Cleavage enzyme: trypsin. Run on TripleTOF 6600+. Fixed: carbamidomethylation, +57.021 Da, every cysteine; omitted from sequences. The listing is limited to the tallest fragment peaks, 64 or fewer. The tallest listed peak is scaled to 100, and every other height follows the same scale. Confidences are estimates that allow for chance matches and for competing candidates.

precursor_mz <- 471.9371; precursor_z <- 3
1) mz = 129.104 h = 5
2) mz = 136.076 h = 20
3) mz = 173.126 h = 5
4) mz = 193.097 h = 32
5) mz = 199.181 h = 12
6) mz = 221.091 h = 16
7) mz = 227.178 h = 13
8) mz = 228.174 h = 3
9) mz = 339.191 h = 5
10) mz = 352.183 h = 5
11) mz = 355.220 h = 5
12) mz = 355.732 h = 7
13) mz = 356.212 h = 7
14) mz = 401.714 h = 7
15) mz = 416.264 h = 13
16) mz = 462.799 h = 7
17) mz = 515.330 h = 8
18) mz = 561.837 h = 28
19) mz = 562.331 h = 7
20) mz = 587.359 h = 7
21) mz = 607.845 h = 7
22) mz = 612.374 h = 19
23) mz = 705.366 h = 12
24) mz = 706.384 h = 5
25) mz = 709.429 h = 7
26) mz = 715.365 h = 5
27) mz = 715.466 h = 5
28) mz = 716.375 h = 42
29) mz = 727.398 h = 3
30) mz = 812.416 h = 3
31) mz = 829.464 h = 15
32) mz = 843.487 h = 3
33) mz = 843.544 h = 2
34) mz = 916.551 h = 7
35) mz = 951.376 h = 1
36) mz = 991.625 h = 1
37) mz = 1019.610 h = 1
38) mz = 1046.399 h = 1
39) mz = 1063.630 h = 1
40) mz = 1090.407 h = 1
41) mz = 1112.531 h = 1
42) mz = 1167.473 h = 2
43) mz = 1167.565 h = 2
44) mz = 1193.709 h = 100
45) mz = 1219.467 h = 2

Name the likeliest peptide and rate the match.
GYAGTRVPPVIQR - almost certain

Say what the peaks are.
  136.076 imm Y
  193.097 a2
  221.091 b2
  355.220 y6++
  401.714 b8++
  416.264 y3
  515.330 y4
  561.837 y10++
  612.374 y5
  705.366 b7
  709.429 y6
  1193.709 y11

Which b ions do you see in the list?
b2, b7 and b8.